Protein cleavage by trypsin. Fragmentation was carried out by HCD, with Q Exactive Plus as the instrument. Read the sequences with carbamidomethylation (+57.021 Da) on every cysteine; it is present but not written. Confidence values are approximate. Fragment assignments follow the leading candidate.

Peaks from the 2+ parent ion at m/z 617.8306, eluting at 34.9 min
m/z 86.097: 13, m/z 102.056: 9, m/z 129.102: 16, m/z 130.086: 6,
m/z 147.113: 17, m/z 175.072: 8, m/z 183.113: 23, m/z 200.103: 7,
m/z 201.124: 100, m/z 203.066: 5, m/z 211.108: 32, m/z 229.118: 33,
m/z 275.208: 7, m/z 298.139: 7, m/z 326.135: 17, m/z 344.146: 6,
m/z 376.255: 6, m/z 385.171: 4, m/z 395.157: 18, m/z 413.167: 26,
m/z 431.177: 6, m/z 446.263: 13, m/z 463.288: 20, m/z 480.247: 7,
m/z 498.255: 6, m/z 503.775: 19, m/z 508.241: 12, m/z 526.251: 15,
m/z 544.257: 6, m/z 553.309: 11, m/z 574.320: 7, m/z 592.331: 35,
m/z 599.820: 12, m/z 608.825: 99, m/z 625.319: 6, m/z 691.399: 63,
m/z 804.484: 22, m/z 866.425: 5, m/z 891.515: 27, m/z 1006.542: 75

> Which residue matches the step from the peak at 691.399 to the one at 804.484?
The separation is 113.085, consistent with leucine or isoleucine (L/I) at residue mass 113.084.

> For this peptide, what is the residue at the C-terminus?
The residue is lysine (K).

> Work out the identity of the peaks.
y1 = 147.113, y2 = 275.208, y3 = 376.255, y4 = 463.288, y5 = 592.331, y6 = 691.399, y7 = 804.484, y8 = 891.515, y8^2 = 446.263, y9 = 1006.542, y9^2 = 503.775, y10^2 = 553.309, b2 = 229.118, b3 = 344.146, b4 = 431.177, b5 = 544.257, y1-18 = 129.102, y1-17 = 130.086, y5-18 = 574.320, b2-18 = 211.108, b3-18 = 326.135, b4-18 = 413.167, b5-18 = 526.251, b6-18 = 625.319, a1 = 102.056, a2 = 201.124, p-18^2 = 608.825, int DS-28 = 175.072, int DS = 203.066, imm. L/I = 86.097

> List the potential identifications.
EVDSLVESTKK, 99%

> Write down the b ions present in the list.
b2, b3, b4 and b5.

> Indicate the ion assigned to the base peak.
m/z 201.124 is identified as a2, representing the first 2 residues (EV), charge 1+, minus CO.